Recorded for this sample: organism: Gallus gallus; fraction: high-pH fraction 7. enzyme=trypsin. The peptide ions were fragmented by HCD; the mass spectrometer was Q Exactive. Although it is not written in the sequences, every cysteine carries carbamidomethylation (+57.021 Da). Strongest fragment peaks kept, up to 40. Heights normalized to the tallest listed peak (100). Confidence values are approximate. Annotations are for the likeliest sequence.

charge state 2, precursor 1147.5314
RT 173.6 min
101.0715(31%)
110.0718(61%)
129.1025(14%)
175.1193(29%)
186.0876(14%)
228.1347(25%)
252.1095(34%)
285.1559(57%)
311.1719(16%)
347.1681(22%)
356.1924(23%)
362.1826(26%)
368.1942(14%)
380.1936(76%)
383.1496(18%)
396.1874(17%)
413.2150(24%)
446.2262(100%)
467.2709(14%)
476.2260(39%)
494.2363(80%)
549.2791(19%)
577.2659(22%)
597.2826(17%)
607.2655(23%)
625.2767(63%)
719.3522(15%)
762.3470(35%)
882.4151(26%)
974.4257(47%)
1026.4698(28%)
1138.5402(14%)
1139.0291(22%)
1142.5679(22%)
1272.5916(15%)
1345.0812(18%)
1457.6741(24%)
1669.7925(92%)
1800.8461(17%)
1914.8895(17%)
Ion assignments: y1 175.12, y3 347.17, y6 719.35, y7 882.42, y9 1142.57, y14 1669.79, y15 1800.85, y16 1914.89, y17(2+) 1026.47, b3 380.19, b4 494.24, b5 625.28, b3-H2O 362.18, b4-H2O 476.23, b5-H2O 607.27, a5 597.28, p-NH3(2+) 1139.03, internal HN 252.11, internal HNM 383.15, imm. H 110.07
First choice: ELHNMPDESVFIYCLVGDR [confident]
Molecular formula: C100H152N26O32S2; Calculated mass: 2293.0507 Da; Error: -1.1 ppm; Matched intensity: 57%; Bond coverage: 9 of 18; Stretches of unproven order: E1-L2, P6-V10, F11-I12, C14-V16, G17-D18